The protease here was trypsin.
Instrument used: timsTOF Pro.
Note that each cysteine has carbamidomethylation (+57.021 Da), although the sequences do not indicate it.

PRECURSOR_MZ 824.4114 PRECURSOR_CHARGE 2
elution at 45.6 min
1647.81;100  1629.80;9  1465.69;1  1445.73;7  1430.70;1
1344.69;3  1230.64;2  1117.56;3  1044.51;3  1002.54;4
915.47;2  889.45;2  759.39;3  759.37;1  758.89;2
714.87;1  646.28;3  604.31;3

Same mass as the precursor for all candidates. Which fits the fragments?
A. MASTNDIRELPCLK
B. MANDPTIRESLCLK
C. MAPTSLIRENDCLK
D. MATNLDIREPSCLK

MATNLDIREPSCLK, option D. Totals of matched b and y ions: 2 for A, 2 for B, 2 for C and 12 for D.

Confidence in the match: 99%
Fragment matches: y5+ 604.31, b6+ 646.28, y12-NH3++ 714.87, y13++ 758.89, b7+ 759.37, y13++ iso1 759.39, y7+ 889.45, b8+ 915.47, y8+ 1002.54, b9+ 1044.51, y9+ 1117.56, y10+ 1230.64, y11+ 1344.69, y12+ 1445.73, precursor+ 1647.81